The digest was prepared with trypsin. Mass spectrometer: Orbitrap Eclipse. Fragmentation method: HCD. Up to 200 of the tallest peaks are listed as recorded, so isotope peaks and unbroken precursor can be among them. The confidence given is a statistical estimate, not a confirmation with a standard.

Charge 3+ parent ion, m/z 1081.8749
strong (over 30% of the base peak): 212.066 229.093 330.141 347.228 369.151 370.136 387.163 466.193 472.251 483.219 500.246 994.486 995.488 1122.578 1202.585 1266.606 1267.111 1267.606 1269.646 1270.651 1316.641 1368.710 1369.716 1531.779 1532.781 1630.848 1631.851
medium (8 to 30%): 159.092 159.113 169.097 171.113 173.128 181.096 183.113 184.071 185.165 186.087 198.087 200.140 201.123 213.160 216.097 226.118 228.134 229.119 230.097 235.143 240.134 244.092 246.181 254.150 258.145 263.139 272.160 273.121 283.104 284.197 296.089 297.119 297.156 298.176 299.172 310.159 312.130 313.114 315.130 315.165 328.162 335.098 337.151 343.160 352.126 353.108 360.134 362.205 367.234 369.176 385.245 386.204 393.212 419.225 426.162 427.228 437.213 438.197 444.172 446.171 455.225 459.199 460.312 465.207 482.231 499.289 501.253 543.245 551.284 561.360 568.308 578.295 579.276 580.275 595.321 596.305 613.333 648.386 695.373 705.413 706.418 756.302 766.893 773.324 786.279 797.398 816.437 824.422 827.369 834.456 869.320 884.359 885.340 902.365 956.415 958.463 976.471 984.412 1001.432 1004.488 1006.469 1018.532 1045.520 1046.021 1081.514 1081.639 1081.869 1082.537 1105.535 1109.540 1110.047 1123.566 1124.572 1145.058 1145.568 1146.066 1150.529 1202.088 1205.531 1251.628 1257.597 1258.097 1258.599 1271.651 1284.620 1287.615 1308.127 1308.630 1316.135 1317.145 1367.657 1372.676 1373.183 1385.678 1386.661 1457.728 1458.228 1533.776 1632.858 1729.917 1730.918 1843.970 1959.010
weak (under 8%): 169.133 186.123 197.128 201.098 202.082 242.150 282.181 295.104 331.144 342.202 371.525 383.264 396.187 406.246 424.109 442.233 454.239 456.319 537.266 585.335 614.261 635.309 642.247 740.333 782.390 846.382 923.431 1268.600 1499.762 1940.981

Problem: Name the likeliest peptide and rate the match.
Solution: NNTGLLVENAEMNNVVYVFKC(+57.02)EGSTLTVK (confidence 0.99)

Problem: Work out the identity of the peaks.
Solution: 246.181 is y2; 347.228 is y3; 460.312 is y4; 561.360 is y5; 648.386 is y6; 705.413 is y7; 834.456 is y8; 994.486 is y9; 1122.578 is y10; 1269.646 is y11; 1368.710 is y12; 1531.779 is y13; 1630.848 is y14; 1729.917 is y15; 1843.970 is y16; 1109.540 is y19 2+; 1145.058 is y20 2+; 1202.088 is y21 2+; 1266.606 is y22 2+; 1316.135 is y23 2+; 1372.676 is y24 2+; 1457.728 is y26 2+; 229.093 is b2; 330.141 is b3; 387.163 is b4; 500.246 is b5; 613.333 is b6; 816.437 is y8-H2O; 976.471 is y9-H2O; 1251.628 is y11-H2O; 1940.981 is y17-NH3; 1257.597 is y22-H2O 2+; 1499.762 is y27-NH3 2+; 212.066 is b2-NH3; 312.130 is b3-H2O; 313.114 is b3-NH3; 369.151 is b4-H2O; 370.136 is b4-NH3; 482.231 is b5-H2O; 483.219 is b5-NH3; 595.321 is b6-H2O; 596.305 is b6-NH3; 695.373 is b7-NH3; 824.422 is b8-NH3; 201.098 is a2; 472.251 is a5; 585.335 is a6; 1081.869 is parent 3+; 171.113 is int GL; 173.128 is int TV-CO; 183.113 is int TV-H2O; 185.165 is int LV-CO; 186.087 is int NA; 198.087 is int NT-H2O; 201.123 is int TV; 213.160 is int LV; 216.097 is int NT; 229.119 is int VE; 235.143 is int VY-CO; 244.092 is int EN; 254.150 is int TGL-H2O; 263.139 is int VY; 272.160 is int TGL; 273.121 is int NTG; 284.197 is int GLL; 297.119 is int ENA-H2O; 315.130 is int ENA; 328.162 is int NNV; 342.202 is int LVE; 343.160 is int VEN; 360.134 is int MNN; 362.205 is int VVY; 383.264 is int GLLV; 385.245 is int TGLL; 386.204 is int NTGL; 427.228 is int NNVV; 444.172 is int ENAE; 446.171 is int NAEM; 459.199 is int MNNV; 230.097 is b2 13C; 331.144 is b3 13C; 501.253 is b5 13C; 706.418 is y7 13C; 995.488 is y9 13C; 1110.047 is y19 2+ 13C; 1145.568 is y20 2+ 13C; 1146.066 is y20 2+ 13C2; 1202.585 is y21 2+ 13C; 1258.097 is y22-H2O 2+ 13C; 1258.599 is y22-H2O 2+ 13C2; 1267.111 is y22 2+ 13C; 1267.606 is y22 2+ 13C2; 1270.651 is y11 13C; 1271.651 is y11 13C2; 1316.641 is y23 2+ 13C; 1317.145 is y23 2+ 13C2; 1369.716 is y12 13C; 1373.183 is y24 2+ 13C; 1458.228 is y26 2+ 13C; 1532.781 is y13 13C; 1533.776 is y13 13C2; 1631.851 is y14 13C; 1632.858 is y14 13C2; 1730.918 is y15 13C

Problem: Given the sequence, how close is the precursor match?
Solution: The expected m/z is 1081.8723, making the error +2.4 ppm.

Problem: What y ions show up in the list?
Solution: y2, y3, y4, y5, y6, y7, y8, y9, y10, y11, y12, y13, y14, y15, y16, y19, y20, y21, y22, y23, y24 and y26.